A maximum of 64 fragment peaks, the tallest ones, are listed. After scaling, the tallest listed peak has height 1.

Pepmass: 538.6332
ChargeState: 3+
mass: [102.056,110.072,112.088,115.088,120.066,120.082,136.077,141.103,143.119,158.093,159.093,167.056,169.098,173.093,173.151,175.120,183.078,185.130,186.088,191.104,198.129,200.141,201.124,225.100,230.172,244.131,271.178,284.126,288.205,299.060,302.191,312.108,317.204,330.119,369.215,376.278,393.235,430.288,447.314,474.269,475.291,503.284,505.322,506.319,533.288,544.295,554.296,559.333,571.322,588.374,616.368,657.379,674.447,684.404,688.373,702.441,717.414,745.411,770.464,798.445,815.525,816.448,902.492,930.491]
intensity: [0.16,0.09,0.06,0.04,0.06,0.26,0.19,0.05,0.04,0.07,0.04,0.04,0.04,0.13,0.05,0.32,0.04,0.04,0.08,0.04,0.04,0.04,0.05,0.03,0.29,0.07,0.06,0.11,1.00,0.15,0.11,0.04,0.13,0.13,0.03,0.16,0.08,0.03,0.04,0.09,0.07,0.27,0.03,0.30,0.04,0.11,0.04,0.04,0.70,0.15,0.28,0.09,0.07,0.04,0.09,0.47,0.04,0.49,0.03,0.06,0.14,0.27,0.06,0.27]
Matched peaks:
102.056,imm. E
112.088,imm. R-NH3
141.103,internal-PA-CO
158.093,y1-NH3
159.093,imm. W
169.098,internal-PA
175.120,y1
186.088,internal-AN
230.172,cleaved tag
271.178,y2-NH3
284.126,internal-PAD
288.205,y2
317.204,b1
474.269,y4
475.291,a2
503.284,b2
554.296,y5-NH3
571.322,y5
588.374,a3
616.368,b3
684.404,y6
717.414,a4
745.411,b4
798.445,y7
816.448,b5
902.492,a6
930.491,b6
Call: (tmt)-SWLEANLPADIR, probability 99%
Modifications: a TMT 6/10/11-plex tag on the N-terminus | Share of listed intensity explained: 60% | Bond coverage: 10 of 11 | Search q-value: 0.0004 | From protein: Acyl-CoA dehydrogenase (H16_A1067, Q0KCR3) | Taxon: Cupriavidus necator | Measured neutral mass: 1612.878 Da | Stretches of unproven order: A9-D10

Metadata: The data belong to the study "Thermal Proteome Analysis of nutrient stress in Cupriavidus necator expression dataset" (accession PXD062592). Source organism: Cupriavidus necator H16. Proteins were cut into peptides with trypsin. The experiment used Q Exactive as its mass spectrometer. Processing: isotope clusters collapsed and converted to charge 1; other peaks left as measured.